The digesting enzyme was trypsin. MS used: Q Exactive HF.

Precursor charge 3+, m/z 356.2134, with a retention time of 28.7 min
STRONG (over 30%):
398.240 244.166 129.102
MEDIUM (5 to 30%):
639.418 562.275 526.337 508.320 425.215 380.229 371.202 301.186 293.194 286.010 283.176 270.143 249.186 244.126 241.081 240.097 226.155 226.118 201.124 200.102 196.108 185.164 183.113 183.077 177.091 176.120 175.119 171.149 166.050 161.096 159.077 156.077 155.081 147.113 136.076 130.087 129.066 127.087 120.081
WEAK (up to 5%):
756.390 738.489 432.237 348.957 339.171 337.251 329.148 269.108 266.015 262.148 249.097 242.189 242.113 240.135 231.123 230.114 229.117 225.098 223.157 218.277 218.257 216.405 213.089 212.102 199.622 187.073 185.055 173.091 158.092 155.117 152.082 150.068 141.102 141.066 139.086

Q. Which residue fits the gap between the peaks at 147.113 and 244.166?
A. The spacing of 97.053 matches proline (P), whose residue mass is 97.053.

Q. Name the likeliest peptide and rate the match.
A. KLELGGAPGPK
Estimated probability: 0.99

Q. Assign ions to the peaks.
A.
mz,ion
129.102,y1-H2O
130.087,y1-NH3
147.113,y1
199.622,y4 2+
226.118,int(GAP)
226.155,y2-H2O
242.189,b2
244.166,y2
283.176,y3-H2O
301.186,y3
380.229,y4-H2O
398.240,y4

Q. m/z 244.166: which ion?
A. m/z 244.166 represents y2, namely the last 2 residues (PK), charge 1+.

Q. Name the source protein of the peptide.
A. dihydrolipoyllysine-residue succinyltransferase (Aud_002853, A0A8H3RJE0, Aspergillus udagawae), residues 151 to 161; it is shared, with other genes numbering 4.

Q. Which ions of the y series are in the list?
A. y1, y2, y3 and y4.

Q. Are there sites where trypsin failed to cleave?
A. 1 (after K1).